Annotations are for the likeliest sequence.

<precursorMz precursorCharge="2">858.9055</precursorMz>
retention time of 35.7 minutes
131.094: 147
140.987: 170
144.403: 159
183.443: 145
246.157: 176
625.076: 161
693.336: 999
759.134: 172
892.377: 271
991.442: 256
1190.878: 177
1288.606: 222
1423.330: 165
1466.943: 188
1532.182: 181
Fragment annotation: 246.157 [y2 +AR]; 892.377 [y9]; 991.442 [y10 +V]; 1288.606 [y13 +PVT]; 693.336 [y14++ +P]
Match: TETPPVTVGSGSENDAR
Match confidence: highly likely, 90%
Formula: C69H113N21O30
Theoretical neutral mass: 1715.7962 Da
Error: +0.1 ppm
Share of listed intensity explained: 54%
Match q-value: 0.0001
From protein: alpha-1,2-Mannosidase (MAN1C1, A0A671WNB0)
Observed mass: 1715.796 Da

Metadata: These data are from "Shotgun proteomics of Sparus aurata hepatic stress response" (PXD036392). The sample was sourced from Sparus aurata. Conditions of this sample: material: liver; trial: hypoxia; time: 48 h. Digest: trypsin. Acquisition was done on Q Exactive.